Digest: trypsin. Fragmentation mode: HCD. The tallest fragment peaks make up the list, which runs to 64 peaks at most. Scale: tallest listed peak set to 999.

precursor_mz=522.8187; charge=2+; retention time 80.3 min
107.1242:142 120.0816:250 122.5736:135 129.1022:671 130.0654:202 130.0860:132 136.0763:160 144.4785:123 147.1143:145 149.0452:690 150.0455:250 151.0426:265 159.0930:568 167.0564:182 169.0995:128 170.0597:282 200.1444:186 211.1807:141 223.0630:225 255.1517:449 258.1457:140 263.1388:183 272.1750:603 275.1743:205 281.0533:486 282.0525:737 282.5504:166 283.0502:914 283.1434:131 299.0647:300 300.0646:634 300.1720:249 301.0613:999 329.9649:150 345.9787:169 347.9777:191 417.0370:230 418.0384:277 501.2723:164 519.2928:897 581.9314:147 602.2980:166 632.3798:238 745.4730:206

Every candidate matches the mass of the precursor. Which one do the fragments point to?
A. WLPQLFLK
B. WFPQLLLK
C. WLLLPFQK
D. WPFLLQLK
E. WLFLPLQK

Result: C, WLLLPFQK.

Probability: 99%
Labelled peaks:
120.0816 imm F
129.1022 y1-H2O
130.0860 y1-NH3
147.1143 y1
159.0930 imm W
258.1457 y2-NH3
272.1750 a2
275.1743 y2
300.1720 b2
519.2928 y4
632.3798 y5
745.4730 y6